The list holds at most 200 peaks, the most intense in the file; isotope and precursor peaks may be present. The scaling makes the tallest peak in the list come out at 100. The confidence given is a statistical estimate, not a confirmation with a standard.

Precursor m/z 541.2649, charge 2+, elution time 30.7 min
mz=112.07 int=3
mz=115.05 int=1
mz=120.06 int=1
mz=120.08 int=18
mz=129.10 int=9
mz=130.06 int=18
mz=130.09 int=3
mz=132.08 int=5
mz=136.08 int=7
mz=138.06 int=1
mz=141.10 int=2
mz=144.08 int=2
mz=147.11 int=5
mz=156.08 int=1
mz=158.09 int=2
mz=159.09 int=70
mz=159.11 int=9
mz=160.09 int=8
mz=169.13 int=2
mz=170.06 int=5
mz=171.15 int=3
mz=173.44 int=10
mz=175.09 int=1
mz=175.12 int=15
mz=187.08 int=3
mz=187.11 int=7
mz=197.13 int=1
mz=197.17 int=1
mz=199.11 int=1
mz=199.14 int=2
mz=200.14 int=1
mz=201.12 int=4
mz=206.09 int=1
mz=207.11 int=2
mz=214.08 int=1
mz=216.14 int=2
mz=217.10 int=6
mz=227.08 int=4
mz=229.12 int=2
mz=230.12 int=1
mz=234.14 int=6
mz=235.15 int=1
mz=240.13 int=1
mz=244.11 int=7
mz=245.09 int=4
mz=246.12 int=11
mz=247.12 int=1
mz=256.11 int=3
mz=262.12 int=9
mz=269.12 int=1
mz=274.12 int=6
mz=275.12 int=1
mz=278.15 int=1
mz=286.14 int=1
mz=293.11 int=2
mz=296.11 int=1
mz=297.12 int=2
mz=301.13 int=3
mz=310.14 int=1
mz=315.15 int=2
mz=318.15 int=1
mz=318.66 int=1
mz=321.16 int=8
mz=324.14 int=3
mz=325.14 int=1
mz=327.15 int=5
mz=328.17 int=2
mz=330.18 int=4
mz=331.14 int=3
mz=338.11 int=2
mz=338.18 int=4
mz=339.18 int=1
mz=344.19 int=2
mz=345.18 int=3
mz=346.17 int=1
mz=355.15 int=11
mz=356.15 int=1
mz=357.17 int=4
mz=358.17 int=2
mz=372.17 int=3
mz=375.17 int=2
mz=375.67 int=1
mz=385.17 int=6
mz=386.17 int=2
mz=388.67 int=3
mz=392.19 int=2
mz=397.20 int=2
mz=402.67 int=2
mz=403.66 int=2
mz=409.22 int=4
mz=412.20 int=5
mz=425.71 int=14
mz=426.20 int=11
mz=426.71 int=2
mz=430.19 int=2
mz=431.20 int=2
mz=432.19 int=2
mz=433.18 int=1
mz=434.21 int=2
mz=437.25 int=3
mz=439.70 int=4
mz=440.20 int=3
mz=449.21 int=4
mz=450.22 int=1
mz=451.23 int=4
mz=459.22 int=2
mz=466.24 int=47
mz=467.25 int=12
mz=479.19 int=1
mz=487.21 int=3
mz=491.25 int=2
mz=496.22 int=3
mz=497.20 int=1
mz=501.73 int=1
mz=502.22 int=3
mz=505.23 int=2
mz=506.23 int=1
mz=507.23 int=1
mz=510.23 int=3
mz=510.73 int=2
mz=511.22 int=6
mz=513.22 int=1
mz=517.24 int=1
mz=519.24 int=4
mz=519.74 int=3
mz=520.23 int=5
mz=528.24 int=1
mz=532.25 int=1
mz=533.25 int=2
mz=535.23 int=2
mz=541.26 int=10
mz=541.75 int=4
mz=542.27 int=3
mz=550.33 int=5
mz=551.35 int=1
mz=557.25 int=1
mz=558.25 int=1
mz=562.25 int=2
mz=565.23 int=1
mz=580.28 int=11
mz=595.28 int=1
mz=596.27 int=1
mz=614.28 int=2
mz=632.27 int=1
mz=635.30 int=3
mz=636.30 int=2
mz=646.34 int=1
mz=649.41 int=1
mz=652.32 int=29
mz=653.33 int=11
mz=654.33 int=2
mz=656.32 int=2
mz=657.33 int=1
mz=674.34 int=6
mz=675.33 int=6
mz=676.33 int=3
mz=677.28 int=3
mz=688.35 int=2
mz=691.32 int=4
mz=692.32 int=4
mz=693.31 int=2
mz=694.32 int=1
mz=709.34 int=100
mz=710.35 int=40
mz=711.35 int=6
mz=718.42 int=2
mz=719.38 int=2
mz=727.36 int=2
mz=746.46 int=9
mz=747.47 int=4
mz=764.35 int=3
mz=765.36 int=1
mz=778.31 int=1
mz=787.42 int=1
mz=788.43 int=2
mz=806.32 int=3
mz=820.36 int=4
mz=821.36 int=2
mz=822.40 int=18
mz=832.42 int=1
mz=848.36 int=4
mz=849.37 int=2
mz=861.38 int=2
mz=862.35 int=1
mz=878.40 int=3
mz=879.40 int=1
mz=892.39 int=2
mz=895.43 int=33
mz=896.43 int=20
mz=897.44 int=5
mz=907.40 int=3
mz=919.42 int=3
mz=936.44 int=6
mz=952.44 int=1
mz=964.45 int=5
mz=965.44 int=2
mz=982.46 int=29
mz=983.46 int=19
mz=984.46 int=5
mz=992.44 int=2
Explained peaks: y1 +R at 175.12; y2 +Y at 338.18; y3 +A at 409.22; y4 +G at 466.24; y5 +W at 652.32; y6 +G at 709.34; y7 +W at 895.43; y8 +S at 982.46; b2 +VS at 187.11; b8 at 907.40; y1-17 at 158.09; y2-17 at 321.16; y3-17 at 392.19; y4-17 at 449.21; y5-17 at 635.30; y5-17^2 at 318.15; y6-17 at 692.32; y7-17 at 878.40; y7-17^2 at 439.70; y8-18 at 964.45; y8-17 at 965.44; b4-18 at 412.20; a2 at 159.11; internal-WG at 244.11; internal-SW-28 at 246.12; internal-SW-18 at 256.11; internal-SW at 274.12; internal-GWG at 301.13; internal-WGA at 315.15; internal-SWG at 331.14; internal-GWGA at 372.17; internal-WGWG at 487.21; Imm-Y at 136.08; Imm-W at 159.09; Imm-W 13C at 160.09; internal-SW-28 13C at 247.12; internal-SW 13C at 275.12; y4 13C at 467.25; y5-17 13C at 636.30; y5 13C at 653.33; y5 13C2 at 654.33; y6 13C at 710.35; y6 13C2 at 711.35; y7-17 13C at 879.40; y7 13C at 896.43; y7 13C2 at 897.44; y8 13C at 983.46; y8 13C2 at 984.46
Likeliest peptide: VSWGWGAYR [high, 99%]
Mass error: +1.0 ppm; Intensity explained: 55%; Cleavages seen: 8 of 8; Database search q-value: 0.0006; From protein: Outer membrane protein, OMP85 family (HMPREF0397_1768, D5REY3); Organism: Fusobacterium nucleatum
Probably mixed in: FNLEEFER (2+, m/z 542.26): b2 at 262.12; y3 at 451.23; y4 at 580.28; y6 at 822.40; y7 at 936.44

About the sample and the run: The origin of the sample is Fusobacterium nucleatum subsp. nucleatum ATCC 23726. Sample conditions: strain: ATCC 23726. Digestion: trypsin. The peptide ions were fragmented by HCD; the mass spectrometer was Orbitrap Fusion.